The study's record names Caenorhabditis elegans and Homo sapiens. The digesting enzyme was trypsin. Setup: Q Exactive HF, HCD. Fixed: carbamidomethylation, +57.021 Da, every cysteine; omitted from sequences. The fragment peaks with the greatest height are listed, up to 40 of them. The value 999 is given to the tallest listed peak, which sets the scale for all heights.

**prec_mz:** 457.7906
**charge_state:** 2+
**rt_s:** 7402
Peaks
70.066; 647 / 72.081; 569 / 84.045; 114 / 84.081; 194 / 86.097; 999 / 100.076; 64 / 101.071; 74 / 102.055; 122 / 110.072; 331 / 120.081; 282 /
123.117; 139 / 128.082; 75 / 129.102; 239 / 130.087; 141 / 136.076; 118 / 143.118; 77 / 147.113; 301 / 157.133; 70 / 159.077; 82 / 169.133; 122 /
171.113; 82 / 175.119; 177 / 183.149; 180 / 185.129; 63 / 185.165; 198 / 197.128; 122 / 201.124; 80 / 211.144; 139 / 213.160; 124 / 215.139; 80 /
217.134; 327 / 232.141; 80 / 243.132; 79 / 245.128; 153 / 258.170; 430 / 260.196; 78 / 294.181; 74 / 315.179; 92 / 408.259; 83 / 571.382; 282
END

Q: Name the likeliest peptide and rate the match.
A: VPFPLTLK
Match confidence: 0.99

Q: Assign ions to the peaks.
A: 147.11 y1 +K; 260.20 y2 +L; 571.38 y5 +PLT; 408.26 y7++ +PF; 197.13 b2 +VP; 129.10 y1-H2O; 130.09 y1-NH3; 169.13 a2; 183.15 internal PL-CO; 211.14 internal PL; 215.14 internal LT; 217.13 internal PF-CO; 245.13 internal PF; 70.07 immonium P; 72.08 immonium V; 84.08 immonium K-NH3; 86.10 immonium L/I; 120.08 immonium F

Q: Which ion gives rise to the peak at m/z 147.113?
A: m/z 147.113 corresponds to y1, i.e. the last residue (K), charge 1+.

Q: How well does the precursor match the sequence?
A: The expected m/z is 457.7891, making the error +3.2 ppm.

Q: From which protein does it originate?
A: ER membrane protein complex subunit 3 (emc-3, Q9U1X6, Caenorhabditis elegans), residues 138 to 145.

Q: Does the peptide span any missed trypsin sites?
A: No missed sites.